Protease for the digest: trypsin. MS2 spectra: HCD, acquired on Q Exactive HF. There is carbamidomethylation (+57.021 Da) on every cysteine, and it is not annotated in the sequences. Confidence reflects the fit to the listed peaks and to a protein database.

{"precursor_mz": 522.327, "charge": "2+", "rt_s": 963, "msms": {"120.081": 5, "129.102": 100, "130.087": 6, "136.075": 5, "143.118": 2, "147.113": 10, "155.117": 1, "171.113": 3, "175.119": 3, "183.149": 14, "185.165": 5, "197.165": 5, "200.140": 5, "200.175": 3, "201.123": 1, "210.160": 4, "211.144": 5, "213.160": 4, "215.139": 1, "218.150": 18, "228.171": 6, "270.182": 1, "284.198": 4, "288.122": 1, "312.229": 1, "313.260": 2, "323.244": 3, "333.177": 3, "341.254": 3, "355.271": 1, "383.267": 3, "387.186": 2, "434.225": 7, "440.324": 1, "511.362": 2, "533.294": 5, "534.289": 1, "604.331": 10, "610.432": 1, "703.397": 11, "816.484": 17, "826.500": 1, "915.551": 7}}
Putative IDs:
#1 KVIVAVTDAK - 0.99
Theoretical neutral mass: 1042.6386 Da
Measured neutral mass: 1042.639 Da
Ion assignments:
| m/z | ion |
|---|---|
| 129.102 | y1-H2O |
| 130.087 | y1-NH3 |
| 143.118 | int. VA-CO |
| 147.113 | y1 |
| 171.113 | int. VA |
| 185.165 | int. VI-CO |
| 200.140 | y2-H2O |
| 200.175 | a2 |
| 201.123 | y2-NH3 |
| 210.160 | b2-H2O |
| 211.144 | b2-NH3 |
| 213.160 | int. VI |
| 218.150 | y2 |
| 228.171 | b2 |
| 270.182 | int. VAV |
| 284.198 | int. IVA |
| 288.122 | int. TDA |
| 312.229 | int. VIV |
| 313.260 | a3 |
| 323.244 | b3-H2O |
| 333.177 | y3 |
| 341.254 | b3 |
| 383.267 | int. VIVA |
| 387.186 | int. AVTD |
| 434.225 | y4 |
| 440.324 | b4 |
| 511.362 | b5 |
| 533.294 | y5 |
| 604.331 | y6 |
| 610.432 | b6 |
| 703.397 | y7 |
| 816.484 | y8 |
| 826.500 | b8 |
| 915.551 | y9 |